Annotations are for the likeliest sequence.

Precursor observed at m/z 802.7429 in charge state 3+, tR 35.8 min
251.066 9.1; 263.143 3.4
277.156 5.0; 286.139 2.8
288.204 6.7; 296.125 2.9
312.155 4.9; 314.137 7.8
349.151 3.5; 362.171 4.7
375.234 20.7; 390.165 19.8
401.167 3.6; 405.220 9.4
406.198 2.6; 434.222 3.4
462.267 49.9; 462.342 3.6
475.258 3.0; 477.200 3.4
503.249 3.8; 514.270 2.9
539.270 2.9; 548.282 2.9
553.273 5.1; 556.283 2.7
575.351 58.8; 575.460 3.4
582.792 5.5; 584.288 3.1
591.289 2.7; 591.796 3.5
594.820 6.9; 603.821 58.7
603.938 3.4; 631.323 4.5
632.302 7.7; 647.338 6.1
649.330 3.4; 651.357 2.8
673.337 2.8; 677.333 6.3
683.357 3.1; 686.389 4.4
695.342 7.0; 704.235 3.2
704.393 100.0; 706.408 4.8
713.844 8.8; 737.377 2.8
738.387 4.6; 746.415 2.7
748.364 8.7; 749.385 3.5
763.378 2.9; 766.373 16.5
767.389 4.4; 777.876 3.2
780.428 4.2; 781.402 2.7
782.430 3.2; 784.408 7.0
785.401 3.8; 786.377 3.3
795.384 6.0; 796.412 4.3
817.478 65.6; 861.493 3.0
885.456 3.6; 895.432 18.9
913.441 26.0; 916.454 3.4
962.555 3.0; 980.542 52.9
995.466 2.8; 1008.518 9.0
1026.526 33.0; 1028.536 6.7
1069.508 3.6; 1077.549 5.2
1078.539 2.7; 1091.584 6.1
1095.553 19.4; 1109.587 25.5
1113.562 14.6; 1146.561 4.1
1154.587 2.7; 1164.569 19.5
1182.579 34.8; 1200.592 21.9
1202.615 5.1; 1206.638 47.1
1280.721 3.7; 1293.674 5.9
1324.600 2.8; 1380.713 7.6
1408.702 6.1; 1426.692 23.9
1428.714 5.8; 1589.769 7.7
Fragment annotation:
- 288.204: y2
- 375.234: y3
- 462.267: y4
- 575.351: y5
- 704.393: y6
- 817.478: y7
- 980.542: y8
- 1109.587: y9
- 1206.638: y10
- 603.821: y10²⁺
- 1293.674: y11
- 647.338: y11²⁺
- 1380.713: y12
- 695.342: b6
- 766.373: b7
- 913.441: b8
- 1026.526: b9
- 1113.562: b10
- 1200.592: b11
- 649.330: b12²⁺
- 1426.692: b13
- 713.844: b13²⁺
- 1589.769: b14
- 795.384: b14²⁺
- 686.389: y6-H2O
- 1091.584: y9-H2O
- 594.820: y10-H2O²⁺
- 738.387: y13-H2O²⁺
- 312.155: b3-H2O
- 677.333: b6-H2O
- 748.364: b7-H2O
- 895.432: b8-H2O
- 1008.518: b9-H2O
- 1095.553: b10-H2O
- 548.282: b10-H2O²⁺
- 1182.579: b11-H2O
- 591.796: b11-H2O²⁺
- 786.377: b14-H2O²⁺
- 277.156: internal-YL
- 296.125: internal-SPE-H2O
- 314.137: internal-SPE
- 390.165: internal-PEY
- 401.167: internal-SSPE
- 406.198: internal-EYL
- 477.200: internal-SPEY
- 503.249: internal-PEYL
Proposed peptide: ETVLDHAFLSSPEYLELSSLR, 0.99
Modifications: none | Calculated monoisotopic mass: 2405.2115 Da | Precursor error: -1.9 ppm | Matched intensity: 79% | Backbone bonds with an ion: 14 of 20 | Protein match: DNA gyrase subunit B (gyrB, Q1DFM8) | Species: Myxococcus xanthus | Observed mass: 2405.207 Da | Order not fixed by the main ion series: E1-H6, L20-R21

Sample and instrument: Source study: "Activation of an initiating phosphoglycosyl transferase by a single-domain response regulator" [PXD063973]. The sample was prepared from Myxococcus xanthus DK 1622. The sample: strain: DK1622 background; material: cells. Protease used: trypsin. The instrument in this experiment was Orbitrap Exploris 480; ions were fragmented by HCD.